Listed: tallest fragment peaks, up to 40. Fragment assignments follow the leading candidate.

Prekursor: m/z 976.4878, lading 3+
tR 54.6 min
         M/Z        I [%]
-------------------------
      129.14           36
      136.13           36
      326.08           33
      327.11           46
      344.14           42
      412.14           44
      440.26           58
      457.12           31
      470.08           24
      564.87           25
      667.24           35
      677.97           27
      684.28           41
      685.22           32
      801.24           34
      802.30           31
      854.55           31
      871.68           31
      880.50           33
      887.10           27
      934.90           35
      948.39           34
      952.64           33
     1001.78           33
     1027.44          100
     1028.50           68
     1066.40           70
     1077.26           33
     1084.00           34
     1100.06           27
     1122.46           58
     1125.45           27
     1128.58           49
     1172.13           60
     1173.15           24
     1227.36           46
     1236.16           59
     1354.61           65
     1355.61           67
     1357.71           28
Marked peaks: y10 = 1027.44 | y11 +T = 1128.58 | y11(2+) = 564.87 | y13 +PE = 1354.61 | y13(2+) = 677.97 | y20(2+) = 1001.78 | y21(2+) +E = 1066.40 | y22(2+) +I = 1122.46 | y23(2+) +V = 1172.13 | y24(2+) +Q = 1236.16 | b3 +QSQ = 344.14 | b4 +I = 457.12 | b6 +QV = 684.28 | b3-18 = 326.08 | a13 = 1357.71 | y10 13C = 1028.50 | y13 13C = 1355.61
Leading candidate: QSQIQVIEDGADTTSPETPEPTASKGLK
Est. probability: 90%
Modifications: none
Share of listed intensity explained: 52%
Bonds covered: 9 of 27
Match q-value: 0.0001

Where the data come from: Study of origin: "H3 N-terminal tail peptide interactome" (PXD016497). The sample comes from Xenopus laevis. Sample details: material: egg extract; extract: biotinylated H3.3 N-terminal tail peptide pull-down, streptavidin beads. Protein cleavage by trypsin. Instrument and fragmentation method: Orbitrap Fusion, HCD. Low-resolution MS/MS; allow 0.5 m/z on fragment masses.